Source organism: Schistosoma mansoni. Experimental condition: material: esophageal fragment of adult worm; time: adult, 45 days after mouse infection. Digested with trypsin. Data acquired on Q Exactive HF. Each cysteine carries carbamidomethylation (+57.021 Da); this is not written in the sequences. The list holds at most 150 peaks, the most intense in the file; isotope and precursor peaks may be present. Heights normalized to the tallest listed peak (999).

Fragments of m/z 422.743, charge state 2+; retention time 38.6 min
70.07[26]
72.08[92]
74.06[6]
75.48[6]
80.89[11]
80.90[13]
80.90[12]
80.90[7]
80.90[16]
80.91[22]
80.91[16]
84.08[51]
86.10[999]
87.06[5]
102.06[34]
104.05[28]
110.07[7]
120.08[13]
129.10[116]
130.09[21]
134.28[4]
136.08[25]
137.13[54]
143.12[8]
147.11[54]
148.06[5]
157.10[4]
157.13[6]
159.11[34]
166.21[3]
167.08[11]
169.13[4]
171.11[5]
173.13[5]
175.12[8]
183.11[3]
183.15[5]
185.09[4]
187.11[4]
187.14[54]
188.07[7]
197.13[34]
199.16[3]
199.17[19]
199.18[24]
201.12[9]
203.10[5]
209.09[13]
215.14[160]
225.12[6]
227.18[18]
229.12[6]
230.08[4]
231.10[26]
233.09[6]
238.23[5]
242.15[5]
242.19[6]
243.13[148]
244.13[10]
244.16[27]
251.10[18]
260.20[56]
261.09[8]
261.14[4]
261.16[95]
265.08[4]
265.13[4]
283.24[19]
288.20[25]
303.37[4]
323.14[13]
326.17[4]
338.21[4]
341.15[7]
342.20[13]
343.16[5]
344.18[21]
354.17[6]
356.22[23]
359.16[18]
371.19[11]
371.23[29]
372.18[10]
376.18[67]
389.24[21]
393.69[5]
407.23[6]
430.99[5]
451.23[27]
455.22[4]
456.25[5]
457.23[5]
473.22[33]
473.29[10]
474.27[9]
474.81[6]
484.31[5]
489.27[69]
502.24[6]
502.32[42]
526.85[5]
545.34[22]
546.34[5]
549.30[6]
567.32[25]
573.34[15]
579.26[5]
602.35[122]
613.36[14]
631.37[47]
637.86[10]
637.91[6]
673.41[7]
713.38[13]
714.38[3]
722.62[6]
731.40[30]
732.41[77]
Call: IELLDNK
Estimated probability: 90%
Competing matches: LELLDNK, probability 10%
The sequence fits with Ile and with Leu.
Theoretical neutral mass: 843.4702 Da | Matched intensity: 61% | Observed mass: 843.471 Da | Order taken from the database: none
Peak labels (top candidate): 84.08 is K-NH3 immonium; 86.10 is L/I immonium; 87.06 is N immonium; 102.06 is E immonium; 129.10 is y1-H2O; 130.09 is y1-NH3; 147.11 is y1; 199.18 is internal-LL-CO; 201.12 is internal-LD-CO; 215.14 is a2; 225.12 is b2-H2O; 227.18 is internal-LL; 229.12 is internal-LD; 230.08 is internal-DN; 243.13 is b2; 244.13 is y2-NH3; 261.16 is y2; 338.21 is b3-H2O; 342.20 is internal-LLD; 343.16 is internal-LDN; 356.22 is b3; 359.16 is y3-NH3; 376.18 is y3; 456.25 is internal-LLDN; 489.27 is y4; 602.35 is y5; 713.38 is y6-H2O; 714.38 is y6-H2O M+1; 731.40 is y6
Probable co-eluting peptide: ITELELK, charge 2, m/z 423.25; its peaks: 260.20 is y2; 344.18 is b3; 389.24 is y3; 502.32 is y4; 631.37 is y5; 732.41 is y6